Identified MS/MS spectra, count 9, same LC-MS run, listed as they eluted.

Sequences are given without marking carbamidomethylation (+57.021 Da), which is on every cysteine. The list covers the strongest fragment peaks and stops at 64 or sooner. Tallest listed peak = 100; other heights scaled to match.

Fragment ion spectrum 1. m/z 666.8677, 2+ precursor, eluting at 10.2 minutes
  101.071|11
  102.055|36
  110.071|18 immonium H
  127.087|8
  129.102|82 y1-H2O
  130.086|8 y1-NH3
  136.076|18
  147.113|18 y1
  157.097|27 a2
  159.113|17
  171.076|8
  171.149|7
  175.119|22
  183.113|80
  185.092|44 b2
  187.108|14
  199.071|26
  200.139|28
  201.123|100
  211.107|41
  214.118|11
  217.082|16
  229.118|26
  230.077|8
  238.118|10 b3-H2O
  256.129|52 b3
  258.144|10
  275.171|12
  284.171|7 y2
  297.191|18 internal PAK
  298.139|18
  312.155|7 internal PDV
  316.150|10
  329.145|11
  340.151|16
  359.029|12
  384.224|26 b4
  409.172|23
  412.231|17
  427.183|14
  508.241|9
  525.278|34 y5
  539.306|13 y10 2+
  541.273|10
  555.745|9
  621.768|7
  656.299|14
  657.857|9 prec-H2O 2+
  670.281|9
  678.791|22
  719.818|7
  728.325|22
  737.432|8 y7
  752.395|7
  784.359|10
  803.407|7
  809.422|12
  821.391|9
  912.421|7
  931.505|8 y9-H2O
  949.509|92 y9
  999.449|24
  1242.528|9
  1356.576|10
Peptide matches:
- SPAKPDVLPSGHK, probability 99%
Likely co-fragmented peptide: EVESVVNDQSQQDEHQK/3 at m/z 666.97, with b2 229.118, y2 275.171, y3 412.231, y4 541.273, y5 656.299, y6 784.359, y7 912.421, y8 999.449, y10 1242.528, y11 1356.576

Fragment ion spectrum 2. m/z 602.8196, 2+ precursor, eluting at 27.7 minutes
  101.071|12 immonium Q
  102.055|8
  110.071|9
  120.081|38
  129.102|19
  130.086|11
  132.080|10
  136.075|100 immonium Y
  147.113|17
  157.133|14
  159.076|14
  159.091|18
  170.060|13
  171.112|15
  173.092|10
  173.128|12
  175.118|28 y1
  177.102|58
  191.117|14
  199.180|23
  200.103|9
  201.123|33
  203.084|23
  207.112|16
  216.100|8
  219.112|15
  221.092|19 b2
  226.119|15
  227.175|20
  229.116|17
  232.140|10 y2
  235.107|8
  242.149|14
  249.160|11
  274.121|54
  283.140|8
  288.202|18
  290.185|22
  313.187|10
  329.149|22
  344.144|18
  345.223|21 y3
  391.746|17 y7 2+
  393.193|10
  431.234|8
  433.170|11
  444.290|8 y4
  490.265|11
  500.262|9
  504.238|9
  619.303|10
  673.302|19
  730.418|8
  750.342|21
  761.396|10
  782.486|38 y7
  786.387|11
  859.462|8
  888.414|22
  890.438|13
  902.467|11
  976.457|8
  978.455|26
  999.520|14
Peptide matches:
- YGSDPQLVLGR, probability 99%
Likely co-fragmented peptide: VEDIMESVER/2 at m/z 603.79, with b2 229.116, b3 344.144, y5 619.303, y6 750.342, y8 978.455

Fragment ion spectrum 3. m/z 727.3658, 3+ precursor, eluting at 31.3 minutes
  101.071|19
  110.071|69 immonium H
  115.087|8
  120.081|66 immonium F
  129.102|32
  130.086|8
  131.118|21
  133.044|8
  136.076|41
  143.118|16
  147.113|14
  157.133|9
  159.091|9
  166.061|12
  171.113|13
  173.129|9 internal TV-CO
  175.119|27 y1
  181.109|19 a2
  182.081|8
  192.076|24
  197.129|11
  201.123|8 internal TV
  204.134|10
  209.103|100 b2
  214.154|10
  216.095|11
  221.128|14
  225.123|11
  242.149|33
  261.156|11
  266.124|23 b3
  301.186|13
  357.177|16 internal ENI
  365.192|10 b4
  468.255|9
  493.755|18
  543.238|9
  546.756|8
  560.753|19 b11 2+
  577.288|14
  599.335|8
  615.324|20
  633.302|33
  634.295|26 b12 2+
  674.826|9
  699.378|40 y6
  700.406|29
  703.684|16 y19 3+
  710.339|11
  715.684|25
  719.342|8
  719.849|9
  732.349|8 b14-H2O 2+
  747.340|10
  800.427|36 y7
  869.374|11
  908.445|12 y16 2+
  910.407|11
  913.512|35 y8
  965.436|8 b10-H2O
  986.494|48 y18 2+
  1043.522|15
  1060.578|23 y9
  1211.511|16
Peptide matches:
- AHGVETVDSSHFITPENIAR, probability 90%

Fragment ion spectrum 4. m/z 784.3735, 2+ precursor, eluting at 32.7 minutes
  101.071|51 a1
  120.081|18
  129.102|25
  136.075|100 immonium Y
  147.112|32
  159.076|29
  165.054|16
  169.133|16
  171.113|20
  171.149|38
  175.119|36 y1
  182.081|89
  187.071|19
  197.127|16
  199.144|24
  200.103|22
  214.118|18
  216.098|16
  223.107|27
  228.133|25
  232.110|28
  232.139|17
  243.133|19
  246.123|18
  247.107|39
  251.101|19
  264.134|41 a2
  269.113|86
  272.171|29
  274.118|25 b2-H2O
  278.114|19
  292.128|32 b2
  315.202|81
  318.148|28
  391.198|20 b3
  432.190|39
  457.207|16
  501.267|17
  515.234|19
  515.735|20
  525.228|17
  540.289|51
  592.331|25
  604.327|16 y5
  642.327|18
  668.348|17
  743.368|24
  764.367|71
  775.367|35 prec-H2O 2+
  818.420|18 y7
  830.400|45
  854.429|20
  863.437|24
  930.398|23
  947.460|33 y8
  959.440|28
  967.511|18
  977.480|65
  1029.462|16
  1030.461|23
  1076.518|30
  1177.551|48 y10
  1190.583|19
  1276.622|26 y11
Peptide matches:
- QYVTEEDVNMAIR, probability 99%

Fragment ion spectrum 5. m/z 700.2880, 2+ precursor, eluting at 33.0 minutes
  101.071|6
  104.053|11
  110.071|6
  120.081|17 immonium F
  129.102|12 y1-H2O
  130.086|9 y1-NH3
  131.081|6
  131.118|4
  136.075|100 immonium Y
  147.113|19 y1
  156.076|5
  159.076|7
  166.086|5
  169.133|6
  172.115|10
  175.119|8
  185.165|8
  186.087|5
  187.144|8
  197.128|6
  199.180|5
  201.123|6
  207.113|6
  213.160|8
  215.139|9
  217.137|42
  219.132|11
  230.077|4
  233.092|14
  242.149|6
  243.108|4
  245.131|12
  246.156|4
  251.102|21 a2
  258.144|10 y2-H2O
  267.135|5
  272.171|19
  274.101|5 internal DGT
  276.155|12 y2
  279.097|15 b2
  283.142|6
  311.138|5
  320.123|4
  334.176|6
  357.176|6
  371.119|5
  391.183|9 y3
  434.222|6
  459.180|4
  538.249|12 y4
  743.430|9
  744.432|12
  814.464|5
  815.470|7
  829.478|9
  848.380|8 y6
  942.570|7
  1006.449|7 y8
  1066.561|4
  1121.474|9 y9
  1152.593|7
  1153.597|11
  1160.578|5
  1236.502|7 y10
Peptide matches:
- YDDGTFYFDEK, probability 99%

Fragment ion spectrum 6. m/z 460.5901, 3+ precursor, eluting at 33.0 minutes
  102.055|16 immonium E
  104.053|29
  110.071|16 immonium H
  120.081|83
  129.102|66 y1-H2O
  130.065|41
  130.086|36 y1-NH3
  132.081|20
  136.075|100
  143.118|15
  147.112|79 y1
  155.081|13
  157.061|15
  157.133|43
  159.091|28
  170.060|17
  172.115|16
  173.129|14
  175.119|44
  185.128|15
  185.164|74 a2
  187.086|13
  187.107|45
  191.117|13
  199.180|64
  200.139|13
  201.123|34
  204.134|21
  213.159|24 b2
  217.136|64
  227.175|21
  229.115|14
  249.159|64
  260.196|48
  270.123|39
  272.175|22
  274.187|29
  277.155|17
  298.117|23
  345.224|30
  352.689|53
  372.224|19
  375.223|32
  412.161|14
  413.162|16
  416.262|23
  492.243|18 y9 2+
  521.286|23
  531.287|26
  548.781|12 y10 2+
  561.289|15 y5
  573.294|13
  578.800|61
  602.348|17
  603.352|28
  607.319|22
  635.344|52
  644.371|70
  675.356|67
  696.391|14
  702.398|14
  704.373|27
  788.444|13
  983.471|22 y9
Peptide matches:
- LVAIGDLHGDLEK, probability 90%

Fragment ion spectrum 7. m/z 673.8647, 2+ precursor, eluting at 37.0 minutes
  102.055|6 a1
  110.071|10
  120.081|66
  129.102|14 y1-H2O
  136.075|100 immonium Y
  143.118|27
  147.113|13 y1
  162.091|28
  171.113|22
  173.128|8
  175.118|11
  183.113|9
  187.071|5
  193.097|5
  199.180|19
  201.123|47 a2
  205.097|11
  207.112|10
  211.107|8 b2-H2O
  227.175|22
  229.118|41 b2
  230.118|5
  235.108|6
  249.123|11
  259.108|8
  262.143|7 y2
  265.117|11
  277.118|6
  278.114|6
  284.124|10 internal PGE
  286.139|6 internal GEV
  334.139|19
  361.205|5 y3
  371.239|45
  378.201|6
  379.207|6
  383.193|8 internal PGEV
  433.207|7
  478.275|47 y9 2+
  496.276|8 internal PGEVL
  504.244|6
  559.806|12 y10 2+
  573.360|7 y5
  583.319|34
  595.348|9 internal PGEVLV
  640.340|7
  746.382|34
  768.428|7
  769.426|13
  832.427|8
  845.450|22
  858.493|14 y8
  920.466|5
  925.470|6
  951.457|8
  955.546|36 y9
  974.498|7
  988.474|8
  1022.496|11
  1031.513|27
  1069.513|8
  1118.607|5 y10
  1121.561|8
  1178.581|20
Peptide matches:
- EVYPGEVLVVDK, probability 99%

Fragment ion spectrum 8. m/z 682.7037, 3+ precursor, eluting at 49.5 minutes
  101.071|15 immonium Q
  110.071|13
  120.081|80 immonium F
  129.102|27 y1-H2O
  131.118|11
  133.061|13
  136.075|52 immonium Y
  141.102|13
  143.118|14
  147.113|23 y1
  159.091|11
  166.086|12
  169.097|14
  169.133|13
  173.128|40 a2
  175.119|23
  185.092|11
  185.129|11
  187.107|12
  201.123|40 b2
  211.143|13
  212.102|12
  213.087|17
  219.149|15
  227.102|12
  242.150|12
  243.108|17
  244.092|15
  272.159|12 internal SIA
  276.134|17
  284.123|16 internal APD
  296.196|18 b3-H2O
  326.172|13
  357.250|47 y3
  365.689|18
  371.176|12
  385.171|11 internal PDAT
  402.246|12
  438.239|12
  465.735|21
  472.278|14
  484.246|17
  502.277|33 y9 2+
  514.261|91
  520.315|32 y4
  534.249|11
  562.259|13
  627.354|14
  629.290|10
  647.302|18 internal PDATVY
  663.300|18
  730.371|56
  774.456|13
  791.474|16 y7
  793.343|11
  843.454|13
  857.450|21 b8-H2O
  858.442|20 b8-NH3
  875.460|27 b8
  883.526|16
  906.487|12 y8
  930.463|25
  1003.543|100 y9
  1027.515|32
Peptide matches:
- LSIATFQNPAPDATVYPLK, probability 90%

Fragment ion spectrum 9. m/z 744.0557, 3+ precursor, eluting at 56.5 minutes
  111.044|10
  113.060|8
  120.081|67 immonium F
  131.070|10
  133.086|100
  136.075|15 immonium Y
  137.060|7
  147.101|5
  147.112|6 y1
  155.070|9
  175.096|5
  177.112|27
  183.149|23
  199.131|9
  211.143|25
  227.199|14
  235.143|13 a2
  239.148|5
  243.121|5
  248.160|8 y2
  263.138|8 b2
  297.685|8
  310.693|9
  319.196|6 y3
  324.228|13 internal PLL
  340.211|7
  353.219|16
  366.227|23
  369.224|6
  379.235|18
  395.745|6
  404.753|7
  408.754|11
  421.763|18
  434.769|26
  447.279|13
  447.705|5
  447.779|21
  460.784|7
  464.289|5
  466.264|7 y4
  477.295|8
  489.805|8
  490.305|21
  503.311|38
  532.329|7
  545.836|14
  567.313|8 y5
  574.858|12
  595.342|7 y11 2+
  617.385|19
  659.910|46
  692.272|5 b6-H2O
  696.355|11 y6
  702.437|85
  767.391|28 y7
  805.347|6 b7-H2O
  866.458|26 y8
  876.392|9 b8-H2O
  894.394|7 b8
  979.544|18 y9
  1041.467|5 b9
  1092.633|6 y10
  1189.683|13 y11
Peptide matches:
- VYCDATIAFPLLVAETFATK, probability 99%

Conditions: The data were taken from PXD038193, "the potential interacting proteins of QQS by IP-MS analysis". The sample is from Arabidopsis thaliana. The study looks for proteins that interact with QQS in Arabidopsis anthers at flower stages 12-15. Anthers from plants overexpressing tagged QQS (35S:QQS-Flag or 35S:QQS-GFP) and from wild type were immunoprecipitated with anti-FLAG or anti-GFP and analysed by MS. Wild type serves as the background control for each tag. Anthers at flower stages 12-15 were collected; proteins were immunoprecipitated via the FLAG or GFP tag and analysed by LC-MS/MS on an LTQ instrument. Recorded for this sample: material: anthers; time: flower stage 12-15; genotype: wild type; extract: anti-FLAG immunoprecipitation. Proteins were subjected to digestion with trypsin. The instrument was LTQ, and the fragmentation method was HCD.